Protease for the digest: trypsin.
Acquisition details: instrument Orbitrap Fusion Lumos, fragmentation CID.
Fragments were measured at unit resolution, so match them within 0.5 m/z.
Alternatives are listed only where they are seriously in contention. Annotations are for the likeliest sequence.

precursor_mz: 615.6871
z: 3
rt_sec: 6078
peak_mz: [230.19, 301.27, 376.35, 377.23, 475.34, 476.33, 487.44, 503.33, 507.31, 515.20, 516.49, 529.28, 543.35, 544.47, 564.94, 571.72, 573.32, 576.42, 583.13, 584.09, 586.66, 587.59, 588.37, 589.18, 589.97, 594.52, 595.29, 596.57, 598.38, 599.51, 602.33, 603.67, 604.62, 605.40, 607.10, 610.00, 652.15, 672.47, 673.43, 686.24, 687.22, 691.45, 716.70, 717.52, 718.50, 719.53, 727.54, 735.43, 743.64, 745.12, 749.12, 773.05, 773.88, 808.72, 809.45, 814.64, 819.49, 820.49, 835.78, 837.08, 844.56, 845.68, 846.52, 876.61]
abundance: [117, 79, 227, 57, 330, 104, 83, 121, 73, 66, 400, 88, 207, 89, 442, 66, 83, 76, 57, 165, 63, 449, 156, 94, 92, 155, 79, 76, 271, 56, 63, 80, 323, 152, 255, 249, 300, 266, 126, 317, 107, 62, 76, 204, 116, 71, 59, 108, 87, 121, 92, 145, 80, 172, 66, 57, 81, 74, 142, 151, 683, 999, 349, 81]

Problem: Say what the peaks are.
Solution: y1 +K(tmt) 376.35; y2 +V 475.34; y3 +E 604.62; y4 +L 717.52; y8 2+ 587.59; y9 2+ +E 652.15; y10 2+ +E 716.70; y11 2+ +L 773.05; b1 +(tmt)-A 301.27; b3 +LE 543.35; b4 +E 672.47; b7 2+ +ANR 507.31; b8 2+ +D 564.94; b10 2+ +LE 686.24; b11 2+ +V 735.43; precursor-H2O 3+ 610.00; y1 13C 377.23; y2 13C 476.33; b3 13C 544.47; b4 13C 673.43; y4 13C 718.50

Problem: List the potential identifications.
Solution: (tmt)-ALEEANRDLEVK(tmt) (confident)

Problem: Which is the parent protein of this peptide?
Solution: Keratin, type I cytoskeletal 16 (Krt16, Q9Z2K1), residues 133 to 144 (not unique: other genes encoding it, 1).

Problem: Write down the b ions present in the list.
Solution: b1, b3, b4, b7, b8, b10 and b11.

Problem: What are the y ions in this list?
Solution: y1, y2, y3, y4, y8, y9, y10 and y11.